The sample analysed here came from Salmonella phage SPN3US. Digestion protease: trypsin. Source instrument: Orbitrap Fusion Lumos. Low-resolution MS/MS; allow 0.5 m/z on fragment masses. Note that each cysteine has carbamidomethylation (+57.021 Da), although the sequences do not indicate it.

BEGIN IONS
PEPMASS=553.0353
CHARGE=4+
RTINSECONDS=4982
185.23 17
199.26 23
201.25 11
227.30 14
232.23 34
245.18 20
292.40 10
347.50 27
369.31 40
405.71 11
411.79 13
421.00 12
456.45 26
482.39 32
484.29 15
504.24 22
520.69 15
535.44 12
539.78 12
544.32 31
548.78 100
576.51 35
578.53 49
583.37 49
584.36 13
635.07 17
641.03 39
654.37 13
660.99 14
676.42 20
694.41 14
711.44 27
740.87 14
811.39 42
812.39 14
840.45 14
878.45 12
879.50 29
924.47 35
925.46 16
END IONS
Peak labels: y2 (232.23), y3 (369.31), y3(2+) (185.23), y4 (482.39), y5 (583.37), y5(2+) (292.40), y6 (711.44), y7 (840.45), y7(2+) (421.00), y8(2+) (456.45), y9(2+) (520.69), y10(2+) (578.53), y11(2+) (635.07), y17(3+) (660.99), b10-H2O(2+) (576.51), b11-H2O(2+) (641.03), b12-H2O(2+) (676.42), y6-NH3 or y18(3+) (694.41), precursor-H2O(4+) (548.78), y5 isotope (584.36)
Possible identities:
* QTLVRDDLLDEAEQTLHGR, very high, 99%
Mods: none
Error: -0.6 ppm
Intensity explained: 60%
Backbone bonds with an ion: 11 of 18